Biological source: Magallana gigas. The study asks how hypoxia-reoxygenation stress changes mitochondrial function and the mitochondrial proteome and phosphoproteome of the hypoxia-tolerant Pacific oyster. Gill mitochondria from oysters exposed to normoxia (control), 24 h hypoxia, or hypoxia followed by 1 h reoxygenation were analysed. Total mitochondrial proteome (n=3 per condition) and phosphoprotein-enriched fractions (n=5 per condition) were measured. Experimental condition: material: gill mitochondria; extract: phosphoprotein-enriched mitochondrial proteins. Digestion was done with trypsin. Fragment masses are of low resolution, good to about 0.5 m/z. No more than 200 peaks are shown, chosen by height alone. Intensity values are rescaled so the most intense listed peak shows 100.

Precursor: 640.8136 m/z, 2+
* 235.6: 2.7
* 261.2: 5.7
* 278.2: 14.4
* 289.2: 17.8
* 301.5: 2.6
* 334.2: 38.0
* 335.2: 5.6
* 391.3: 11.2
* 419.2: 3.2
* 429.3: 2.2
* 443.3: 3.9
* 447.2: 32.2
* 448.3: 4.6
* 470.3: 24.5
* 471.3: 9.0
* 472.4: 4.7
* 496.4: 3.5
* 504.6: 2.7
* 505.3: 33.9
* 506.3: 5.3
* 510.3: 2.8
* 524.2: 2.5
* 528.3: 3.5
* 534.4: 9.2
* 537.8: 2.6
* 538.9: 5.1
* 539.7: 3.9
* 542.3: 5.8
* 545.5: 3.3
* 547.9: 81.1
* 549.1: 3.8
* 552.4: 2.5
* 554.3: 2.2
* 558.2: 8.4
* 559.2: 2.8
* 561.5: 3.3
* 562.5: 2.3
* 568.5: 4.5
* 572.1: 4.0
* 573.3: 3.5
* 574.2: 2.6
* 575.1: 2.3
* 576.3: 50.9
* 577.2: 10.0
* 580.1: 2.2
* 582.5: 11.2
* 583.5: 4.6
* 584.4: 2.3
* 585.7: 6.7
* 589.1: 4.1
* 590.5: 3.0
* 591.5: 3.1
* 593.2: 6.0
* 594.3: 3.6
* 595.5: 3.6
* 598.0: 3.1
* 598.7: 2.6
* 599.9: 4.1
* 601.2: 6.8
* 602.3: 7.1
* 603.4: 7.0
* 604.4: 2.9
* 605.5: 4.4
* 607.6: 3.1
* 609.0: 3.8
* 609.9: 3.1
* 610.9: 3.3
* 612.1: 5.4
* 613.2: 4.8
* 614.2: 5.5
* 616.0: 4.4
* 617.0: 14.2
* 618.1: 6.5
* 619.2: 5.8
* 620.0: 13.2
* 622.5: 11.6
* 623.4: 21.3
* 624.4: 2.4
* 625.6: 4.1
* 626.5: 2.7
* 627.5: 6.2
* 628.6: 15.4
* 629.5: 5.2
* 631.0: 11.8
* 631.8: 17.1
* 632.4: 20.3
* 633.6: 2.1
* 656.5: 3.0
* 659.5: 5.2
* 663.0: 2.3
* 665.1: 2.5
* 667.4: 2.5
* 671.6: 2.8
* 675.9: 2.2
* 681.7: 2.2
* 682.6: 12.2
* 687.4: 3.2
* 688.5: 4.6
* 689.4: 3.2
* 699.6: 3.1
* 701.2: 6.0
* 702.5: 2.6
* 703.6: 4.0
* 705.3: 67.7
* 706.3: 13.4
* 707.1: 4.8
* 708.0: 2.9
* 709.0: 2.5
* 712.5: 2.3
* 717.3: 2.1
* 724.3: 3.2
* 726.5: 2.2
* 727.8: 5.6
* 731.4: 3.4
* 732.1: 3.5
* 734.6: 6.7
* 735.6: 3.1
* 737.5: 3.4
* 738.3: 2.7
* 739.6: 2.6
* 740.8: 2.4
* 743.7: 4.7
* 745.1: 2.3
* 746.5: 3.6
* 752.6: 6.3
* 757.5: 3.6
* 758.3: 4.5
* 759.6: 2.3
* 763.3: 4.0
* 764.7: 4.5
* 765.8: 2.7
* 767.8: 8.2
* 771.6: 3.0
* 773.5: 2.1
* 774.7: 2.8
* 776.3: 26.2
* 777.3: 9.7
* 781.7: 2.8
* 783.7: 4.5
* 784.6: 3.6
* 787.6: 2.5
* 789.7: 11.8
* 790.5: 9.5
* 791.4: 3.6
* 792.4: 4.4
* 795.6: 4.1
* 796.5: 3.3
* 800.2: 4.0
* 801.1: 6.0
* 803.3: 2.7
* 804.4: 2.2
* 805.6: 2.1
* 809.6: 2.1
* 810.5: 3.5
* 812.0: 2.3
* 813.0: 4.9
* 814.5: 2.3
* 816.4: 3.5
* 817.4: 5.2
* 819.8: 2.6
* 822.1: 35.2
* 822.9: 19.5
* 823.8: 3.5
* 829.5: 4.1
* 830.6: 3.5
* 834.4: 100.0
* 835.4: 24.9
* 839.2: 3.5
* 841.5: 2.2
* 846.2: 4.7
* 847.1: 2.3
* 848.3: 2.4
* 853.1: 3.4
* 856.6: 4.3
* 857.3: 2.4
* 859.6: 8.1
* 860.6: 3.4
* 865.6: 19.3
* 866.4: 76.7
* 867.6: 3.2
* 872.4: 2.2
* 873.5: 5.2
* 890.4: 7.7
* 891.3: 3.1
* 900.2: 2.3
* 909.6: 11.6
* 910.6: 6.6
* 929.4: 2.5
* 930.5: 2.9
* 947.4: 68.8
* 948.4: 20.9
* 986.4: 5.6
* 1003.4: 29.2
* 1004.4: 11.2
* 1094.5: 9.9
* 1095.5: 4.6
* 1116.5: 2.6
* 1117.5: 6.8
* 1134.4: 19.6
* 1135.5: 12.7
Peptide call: DAFLEEANIMK (prob. 99%)
Modified residues: none
Elemental formula: C56H89N13O19S
Calculated monoisotopic mass: 1279.6118 Da
Error: +0.6 ppm
Bond coverage: 9 of 10
Observed mass: 1279.613 Da
Matched peaks: 278.2 y2, 391.3 y3, 505.3 y4, 576.3 y5, 705.3 y6, 834.4 y7, 947.4 y8, 1094.5 y9, 547.9 y9 2+, 334.2 b3, 447.2 b4, 776.3 b7, 890.4 b8, 1003.4 b9, 1134.4 b10, 558.2 b5-H2O, 758.3 b7-H2O, 986.4 b9-NH3, 1117.5 b10-NH3, 419.2 a4, 631.8 precursor-H2O 2+, 448.3 b4 13C, 506.3 y4 13C, 559.2 b5-H2O 13C, 577.2 y5 13C, 706.3 y6 13C, 777.3 b7 13C, 835.4 y7 13C, 891.3 b8 13C, 948.4 y8 13C, 1004.4 b9 13C, 1095.5 y9 13C, 1135.5 b10 13C